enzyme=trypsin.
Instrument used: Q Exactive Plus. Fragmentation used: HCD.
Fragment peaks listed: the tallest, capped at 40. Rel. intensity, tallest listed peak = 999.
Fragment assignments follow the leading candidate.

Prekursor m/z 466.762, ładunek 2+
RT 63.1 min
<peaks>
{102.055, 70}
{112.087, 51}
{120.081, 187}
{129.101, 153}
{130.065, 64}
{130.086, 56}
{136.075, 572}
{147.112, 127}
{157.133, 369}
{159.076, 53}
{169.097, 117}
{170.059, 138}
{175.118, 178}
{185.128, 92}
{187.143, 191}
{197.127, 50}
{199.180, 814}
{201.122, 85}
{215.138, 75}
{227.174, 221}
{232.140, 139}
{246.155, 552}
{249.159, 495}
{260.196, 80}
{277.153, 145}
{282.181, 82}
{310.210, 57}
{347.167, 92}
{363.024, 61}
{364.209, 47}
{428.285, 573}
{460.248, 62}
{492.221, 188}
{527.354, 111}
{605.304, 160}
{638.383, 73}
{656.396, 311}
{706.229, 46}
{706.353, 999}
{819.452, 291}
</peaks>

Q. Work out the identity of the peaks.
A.
175.118  y1 +R
246.155  y2 +A
492.221  y4 +MD
605.304  y5 +I
706.353  y6 +T
227.174  b2 +LI
310.210  b3-18
199.180  a2
187.143  int IT-28
197.127  int IT-18
215.138  int IT
112.087  imm. R-17

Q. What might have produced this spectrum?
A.
1. LITIMDAR - high, 90%
Likely co-fragmented peptide: LYEVPALK [z=2] - y1 147.112, y2 260.196, b2 277.153, y4 428.285, y5 527.354, y6 656.396, y7 819.452